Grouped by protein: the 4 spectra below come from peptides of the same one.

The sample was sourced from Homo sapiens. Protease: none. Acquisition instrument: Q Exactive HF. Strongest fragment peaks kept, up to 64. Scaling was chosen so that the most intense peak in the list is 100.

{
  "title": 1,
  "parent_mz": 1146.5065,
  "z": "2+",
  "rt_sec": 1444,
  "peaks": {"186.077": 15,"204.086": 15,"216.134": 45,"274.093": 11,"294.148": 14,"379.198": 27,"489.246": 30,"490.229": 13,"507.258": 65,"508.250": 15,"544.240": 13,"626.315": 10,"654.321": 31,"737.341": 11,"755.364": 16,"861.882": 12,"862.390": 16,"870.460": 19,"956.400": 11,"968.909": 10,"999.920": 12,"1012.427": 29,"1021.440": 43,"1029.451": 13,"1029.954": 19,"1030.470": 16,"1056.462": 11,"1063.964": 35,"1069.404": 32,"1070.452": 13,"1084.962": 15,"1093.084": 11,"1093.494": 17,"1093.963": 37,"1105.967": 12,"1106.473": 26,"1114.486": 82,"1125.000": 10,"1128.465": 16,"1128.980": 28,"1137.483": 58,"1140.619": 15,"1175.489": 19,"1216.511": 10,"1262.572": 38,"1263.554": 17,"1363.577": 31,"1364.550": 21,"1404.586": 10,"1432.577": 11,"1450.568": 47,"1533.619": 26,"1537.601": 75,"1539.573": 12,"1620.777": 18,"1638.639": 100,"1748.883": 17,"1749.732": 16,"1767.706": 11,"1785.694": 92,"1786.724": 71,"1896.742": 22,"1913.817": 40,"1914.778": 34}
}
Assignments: 1012.427: y9; 1175.489: y10 +Y; 1363.577: y12 +TS; 1537.601: y14 +SS; 1913.817: y17 +QFT; 1021.440: y18 2+ +K; 379.198: b3 +YSK; 507.258: b4 +Q; 654.321: b5 +F; 755.364: b6 +T; 1030.470: b9 +SST; 861.882: b15 2+; 1029.451: b18 2+ +STF; 1093.963: b19 2+ +E; 1432.577: y13-H2O; 1767.706: y16-H2O; 1896.742: y17-NH3; 1056.462: y19-NH3 2+; 489.246: b4-H2O; 490.229: b4-NH3; 1262.572: b11-H2O; 1263.554: b11-NH3; 1084.962: b19-H2O 2+; 1137.483: p-H2O 2+; 862.390: b15 2+ M+1; 1029.954: b18 2+ M+1
Plausible peptides: {"YSKQFTSSTSYNRGDSTFES": "99%"}

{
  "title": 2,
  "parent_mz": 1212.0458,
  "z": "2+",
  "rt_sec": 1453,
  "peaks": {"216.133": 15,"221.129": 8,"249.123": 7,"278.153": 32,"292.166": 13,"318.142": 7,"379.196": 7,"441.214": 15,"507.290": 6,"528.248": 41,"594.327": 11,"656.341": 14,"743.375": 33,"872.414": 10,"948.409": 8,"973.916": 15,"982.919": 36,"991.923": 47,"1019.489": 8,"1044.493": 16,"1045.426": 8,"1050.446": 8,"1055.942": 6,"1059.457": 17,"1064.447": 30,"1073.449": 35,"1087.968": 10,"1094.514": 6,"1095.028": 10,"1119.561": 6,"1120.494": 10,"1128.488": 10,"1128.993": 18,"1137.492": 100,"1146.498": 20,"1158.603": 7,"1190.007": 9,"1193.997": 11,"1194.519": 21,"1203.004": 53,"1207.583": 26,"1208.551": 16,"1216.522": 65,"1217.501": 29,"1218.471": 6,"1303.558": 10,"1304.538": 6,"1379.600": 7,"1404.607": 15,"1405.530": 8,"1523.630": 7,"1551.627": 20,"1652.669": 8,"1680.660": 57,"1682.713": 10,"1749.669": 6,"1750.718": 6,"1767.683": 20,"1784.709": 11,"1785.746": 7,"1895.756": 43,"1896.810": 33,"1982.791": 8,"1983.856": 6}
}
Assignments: 278.153: y2 +KM; 441.214: y3 +Y; 528.248: y4 +S; 656.341: y5 +K; 743.375: y6 +S; 872.414: y7 +E; 1019.489: y8 +F; 1207.583: y10 +ST; 1379.600: y12 +GD; 1087.968: y19 2+; 249.123: b2 +FT; 1044.493: b9; 1216.522: b11 +GD; 1303.558: b12 +S; 1404.607: b13 +T; 948.409: b17 2+; 991.923: b18 2+ +S; 1983.856: y17-NH3; 318.142: b3-H2O; 1750.718: b16-NH3; 982.919: b18-H2O 2+; 1064.447: b19-H2O 2+; 1128.993: b20-NH3 2+; 221.129: a2; 216.133: int(SK); 292.166: int(YK); 379.196: int(KSY); 507.290: int(KSYK)
Plausible peptides: {"FTSSTSYNRGDSTFESKSYKM": "99%"}

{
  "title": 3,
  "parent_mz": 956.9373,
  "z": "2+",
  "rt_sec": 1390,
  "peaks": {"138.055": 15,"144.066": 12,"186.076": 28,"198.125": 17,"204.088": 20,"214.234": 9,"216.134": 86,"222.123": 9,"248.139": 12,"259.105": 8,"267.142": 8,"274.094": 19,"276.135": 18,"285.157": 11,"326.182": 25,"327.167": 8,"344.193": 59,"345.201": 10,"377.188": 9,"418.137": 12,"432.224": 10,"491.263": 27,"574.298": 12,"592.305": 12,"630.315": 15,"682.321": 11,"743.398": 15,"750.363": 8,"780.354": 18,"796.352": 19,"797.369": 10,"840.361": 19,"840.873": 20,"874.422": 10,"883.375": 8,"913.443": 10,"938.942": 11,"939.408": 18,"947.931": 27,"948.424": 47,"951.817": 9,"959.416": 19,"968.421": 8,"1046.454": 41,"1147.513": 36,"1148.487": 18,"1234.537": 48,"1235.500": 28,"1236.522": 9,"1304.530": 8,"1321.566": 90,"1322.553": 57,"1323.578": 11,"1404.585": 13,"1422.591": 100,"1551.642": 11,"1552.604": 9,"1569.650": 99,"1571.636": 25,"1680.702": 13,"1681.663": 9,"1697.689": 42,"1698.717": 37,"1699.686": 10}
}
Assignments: 682.321: y6; 796.352: y7 +N; 959.416: y8 +Y; 1046.454: y9 +S; 1147.513: y10 +T; 1234.537: y11 +S; 1321.566: y12 +S; 1422.591: y13 +T; 1569.650: y14 +F; 216.134: b2 +SK; 344.193: b3 +Q; 491.263: b4 +F; 592.305: b5 +T; 780.354: b14 2+; 1304.530: y12-NH3; 1404.585: y13-H2O; 1551.642: y14-H2O; 1680.702: y15-NH3; 840.361: y15-H2O 2+; 840.873: y15-NH3 2+; 198.125: b2-H2O; 326.182: b3-H2O; 327.167: b3-NH3; 574.298: b5-H2O; 947.931: p-H2O 2+; 948.424: p-NH3 2+; 248.139: int(QF-CO); 276.135: int(QF)
Plausible peptides: {"SKQFTSSTSYNRGDSTF": "99%"}

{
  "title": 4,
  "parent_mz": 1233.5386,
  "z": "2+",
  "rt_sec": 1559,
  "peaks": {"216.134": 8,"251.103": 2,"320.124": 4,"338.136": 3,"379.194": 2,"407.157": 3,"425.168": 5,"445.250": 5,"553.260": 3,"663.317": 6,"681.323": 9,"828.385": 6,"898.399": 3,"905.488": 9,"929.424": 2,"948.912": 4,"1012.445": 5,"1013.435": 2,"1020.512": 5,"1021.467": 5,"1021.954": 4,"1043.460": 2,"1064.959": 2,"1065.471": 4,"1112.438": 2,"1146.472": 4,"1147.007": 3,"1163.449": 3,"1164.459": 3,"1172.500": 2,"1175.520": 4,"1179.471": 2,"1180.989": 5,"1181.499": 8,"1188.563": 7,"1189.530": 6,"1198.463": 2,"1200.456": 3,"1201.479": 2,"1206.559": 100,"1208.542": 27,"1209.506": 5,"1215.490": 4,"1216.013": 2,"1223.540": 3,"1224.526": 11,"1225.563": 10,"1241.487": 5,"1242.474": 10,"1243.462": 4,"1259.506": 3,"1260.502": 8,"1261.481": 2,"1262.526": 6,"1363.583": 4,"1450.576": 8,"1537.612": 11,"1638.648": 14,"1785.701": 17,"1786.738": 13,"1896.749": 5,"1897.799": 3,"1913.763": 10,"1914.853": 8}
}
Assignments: 898.399: y8; 1012.445: y9 +N; 1175.520: y10 +Y; 1262.526: y11 +S; 1363.583: y12 +T; 1537.612: y14 +SS; 1021.467: y18 2+; 1064.959: y19 2+ +S; 338.136: b3 +SSY; 425.168: b4 +S; 553.260: b5 +K; 681.323: b6 +Q; 828.385: b7 +F; 929.424: b8 +T; 948.912: b17 2+; 1181.499: y21-NH3 2+; 320.124: b3-H2O; 407.157: b4-H2O; 663.317: b6-H2O; 1172.500: b21-NH3 2+; 1224.526: p-H2O 2+
Plausible peptides: {"SSYSKQFTSSTSYNRGDSTFES": "99%"}

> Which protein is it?
Fibrinogen alpha chain (FGA, P02671).

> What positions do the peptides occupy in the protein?
SSYSKQFTSSTSYNRGDSTFES (577-598), YSKQFTSSTSYNRGDSTFES (579-598), SKQFTSSTSYNRGDSTF (580-596), FTSSTSYNRGDSTFESKSYKM (583-603).

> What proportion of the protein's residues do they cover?
Together they cover 27 out of 866 residues (3%).